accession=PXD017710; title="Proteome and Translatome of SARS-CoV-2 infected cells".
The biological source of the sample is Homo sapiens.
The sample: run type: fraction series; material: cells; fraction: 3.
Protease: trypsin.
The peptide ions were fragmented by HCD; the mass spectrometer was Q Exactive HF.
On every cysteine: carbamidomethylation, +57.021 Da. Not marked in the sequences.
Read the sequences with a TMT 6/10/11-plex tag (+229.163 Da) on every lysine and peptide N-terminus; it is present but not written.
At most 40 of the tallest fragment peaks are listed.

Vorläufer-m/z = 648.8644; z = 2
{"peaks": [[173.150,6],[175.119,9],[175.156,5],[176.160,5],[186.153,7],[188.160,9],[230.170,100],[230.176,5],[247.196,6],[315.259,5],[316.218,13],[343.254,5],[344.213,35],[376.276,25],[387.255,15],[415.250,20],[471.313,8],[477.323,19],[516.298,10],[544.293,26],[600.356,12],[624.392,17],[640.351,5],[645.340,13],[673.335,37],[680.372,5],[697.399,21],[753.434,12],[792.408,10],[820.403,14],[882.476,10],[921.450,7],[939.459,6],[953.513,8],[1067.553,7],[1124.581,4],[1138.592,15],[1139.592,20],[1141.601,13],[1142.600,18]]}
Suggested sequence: NAEEFTK
Confidence: confident
Modifications: only the fixed ones | Calculated mass: 1295.7127 Da | Error: +1.2 ppm | Backbone bonds with an ion: 6 of 6
Peak identities: 230.170 tag ion | 316.218 a1+ | 344.213 b1+ | 376.276 y1+ | 387.255 a2+ | 415.250 b2+ | 477.323 y2+ | 516.298 a3+ | 544.293 b3+ | 624.392 y3+ | 640.351 precursor-NH3++ | 645.340 a4+ | 673.335 b4+ | 753.434 y4+ | 792.408 a5+ | 820.403 b5+ | 882.476 y5+ | 921.450 b6+ | 953.513 y6+